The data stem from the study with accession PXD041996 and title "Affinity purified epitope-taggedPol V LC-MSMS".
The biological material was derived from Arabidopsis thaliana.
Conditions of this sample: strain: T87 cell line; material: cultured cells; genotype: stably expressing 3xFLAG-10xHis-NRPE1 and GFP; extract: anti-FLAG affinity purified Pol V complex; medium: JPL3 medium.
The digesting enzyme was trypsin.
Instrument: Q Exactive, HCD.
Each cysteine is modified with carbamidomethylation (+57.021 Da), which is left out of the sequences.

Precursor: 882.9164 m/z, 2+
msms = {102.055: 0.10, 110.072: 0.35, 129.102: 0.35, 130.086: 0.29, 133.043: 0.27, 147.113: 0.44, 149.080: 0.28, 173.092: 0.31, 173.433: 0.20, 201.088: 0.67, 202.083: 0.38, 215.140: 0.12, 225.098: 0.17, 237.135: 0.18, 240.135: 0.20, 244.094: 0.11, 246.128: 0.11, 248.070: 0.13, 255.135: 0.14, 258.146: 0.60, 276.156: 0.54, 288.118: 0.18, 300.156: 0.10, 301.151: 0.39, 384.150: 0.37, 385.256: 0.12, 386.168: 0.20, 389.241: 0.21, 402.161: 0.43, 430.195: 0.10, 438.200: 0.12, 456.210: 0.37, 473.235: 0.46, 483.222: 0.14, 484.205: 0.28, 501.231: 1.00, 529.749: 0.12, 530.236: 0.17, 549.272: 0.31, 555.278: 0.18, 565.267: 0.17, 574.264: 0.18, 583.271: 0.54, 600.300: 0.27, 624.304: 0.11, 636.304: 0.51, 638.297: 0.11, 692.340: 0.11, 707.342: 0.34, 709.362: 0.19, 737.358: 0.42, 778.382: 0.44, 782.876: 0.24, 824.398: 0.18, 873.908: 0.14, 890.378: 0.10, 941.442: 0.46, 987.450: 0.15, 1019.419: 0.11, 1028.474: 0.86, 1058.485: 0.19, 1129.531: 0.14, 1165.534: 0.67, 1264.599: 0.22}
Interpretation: AESNVVHSYAASCIEK
Estimated probability: 99%
Modified residues: only the fixed ones
Explained intensity: 84%
Observed mass: 1763.818 Da
Labelled peaks: b5+ 501.23 | y9+ 1028.47 | b2+ 201.09 | y10+ 1165.53 | y2-H2O+ 258.15 | y2+ 276.16 | y10++ 583.27 | y5+ 636.30 | y8+ 941.44 | a5+ 473.24 | y7+ 778.38 | y1+ 147.11 | b4+ 402.16 | b7+ 737.36 | internal SNV 301.15 | internal SN 202.08 | b4-H2O+ 384.15 | y1-H2O+ 129.10 | immonium H 110.07 | y6+ 707.34 | a2+ 173.09 | y4+ 549.27 | y1-NH3+ 130.09 | b5-NH3+ 484.21 | immonium C(cam) 133.04 | b6+ 600.30 | y14++ 782.88 | y11+ 1264.60 | y3+ 389.24 | b10+ 1058.49 | a7+ 709.36 | b3+ 288.12 | y10-H2O++ 574.26 | b8+ 824.40 | internal VH 237.14 | b11++ 565.27 | internal HS 225.10 | b9+ 987.45 | b11+ 1129.53 | b5-H2O+ 483.22 | parent-H2O++ 873.91 | internal SC 248.07 | b10++ 529.75 | internal ESNV 430.20 | immonium E 102.06